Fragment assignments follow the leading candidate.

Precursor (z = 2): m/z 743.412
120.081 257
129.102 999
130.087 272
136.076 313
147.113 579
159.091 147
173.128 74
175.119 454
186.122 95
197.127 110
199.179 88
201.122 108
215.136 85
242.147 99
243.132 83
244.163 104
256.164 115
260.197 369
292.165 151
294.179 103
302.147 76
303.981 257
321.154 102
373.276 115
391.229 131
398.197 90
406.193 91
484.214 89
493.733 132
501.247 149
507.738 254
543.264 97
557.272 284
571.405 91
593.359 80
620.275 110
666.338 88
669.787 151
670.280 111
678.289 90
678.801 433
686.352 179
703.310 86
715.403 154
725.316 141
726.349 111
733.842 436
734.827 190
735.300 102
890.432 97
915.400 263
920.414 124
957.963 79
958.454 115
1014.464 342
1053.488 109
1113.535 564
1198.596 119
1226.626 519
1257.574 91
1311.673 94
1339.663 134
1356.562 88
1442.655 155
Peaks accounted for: 129.102 y1-H2O; 130.087 y1-NH3; 147.113 y1; 260.197 y2; 507.738 b9++; 557.272 b10++; 915.400 b8; 1014.464 b9; 1113.535 b10; 1226.626 b11
Suggested sequence: MNSDRVPDVVLIK (99%)
Formula: C64H112N18O20S
Theoretical neutral mass: 1484.8021 Da
Share of listed intensity explained: 37%
Protein's organism: Homo sapiens
Stretches of unproven order: M1-D8

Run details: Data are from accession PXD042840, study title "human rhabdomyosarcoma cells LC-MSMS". Source species: Homo sapiens. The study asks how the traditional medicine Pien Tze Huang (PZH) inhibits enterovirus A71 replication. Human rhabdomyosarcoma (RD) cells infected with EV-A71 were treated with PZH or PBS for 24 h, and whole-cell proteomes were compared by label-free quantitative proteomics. Sample details: strain: RD cell line; EV-A71 strain H; material: cells; medium: DMEM with 2% FBS; treatment: EV-A71 infection + vehicle (PBS); dose: MOI 0.01; time: 24 h. Digestion was done with trypsin. Spectra were acquired by HCD fragmentation; the instrument was Q Exactive HF.